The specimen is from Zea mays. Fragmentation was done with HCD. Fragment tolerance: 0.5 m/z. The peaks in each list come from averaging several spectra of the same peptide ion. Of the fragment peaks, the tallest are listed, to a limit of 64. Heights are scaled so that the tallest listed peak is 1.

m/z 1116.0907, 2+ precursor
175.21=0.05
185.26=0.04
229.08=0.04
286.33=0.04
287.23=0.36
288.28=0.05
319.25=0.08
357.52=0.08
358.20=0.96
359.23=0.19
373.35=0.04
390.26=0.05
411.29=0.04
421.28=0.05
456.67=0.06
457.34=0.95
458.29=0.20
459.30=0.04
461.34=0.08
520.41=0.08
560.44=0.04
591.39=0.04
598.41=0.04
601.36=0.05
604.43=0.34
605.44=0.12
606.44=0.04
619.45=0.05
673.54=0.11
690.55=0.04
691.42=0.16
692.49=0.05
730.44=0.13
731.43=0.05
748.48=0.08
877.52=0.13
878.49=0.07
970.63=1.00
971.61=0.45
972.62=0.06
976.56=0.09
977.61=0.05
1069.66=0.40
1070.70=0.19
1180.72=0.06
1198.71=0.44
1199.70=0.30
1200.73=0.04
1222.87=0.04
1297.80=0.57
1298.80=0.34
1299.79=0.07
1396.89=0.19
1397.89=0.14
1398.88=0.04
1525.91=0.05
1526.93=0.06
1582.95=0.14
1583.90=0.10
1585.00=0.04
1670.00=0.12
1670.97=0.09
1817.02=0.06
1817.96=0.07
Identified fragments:
- y1+, 175.21
- y3+, 319.25
- y4+, 390.26
- y5+, 461.34
- y6+, 560.44
- y7+, 673.54
- y10+, 970.63
- y11+, 1069.66
- y12+, 1198.71
- y13+, 1297.80
- y14+, 1396.89
- y15+, 1525.91
- y16+, 1582.95
- y17+, 1670.00
- y18+, 1817.02
- y4-NH3+, 373.35
- y12-H2O+, 1180.72
- y10+ M+1, 971.61
- y11+ M+1, 1070.70
- y12+ M+1, 1199.70
- y13+ M+1, 1298.80
- y14+ M+1, 1397.89
- y15+ M+1, 1526.93
- y16+ M+1, 1583.90
- y17+ M+1, 1670.97
- y18+ M+1, 1817.96
Likeliest peptide: MLAVFSGEVVEVPAELVAAGSR (0.99)
Formula: C99H163N25O31S; Calculated monoisotopic mass: 2230.1668 Da; Explained intensity: 51%; Bonds covered: 15 of 21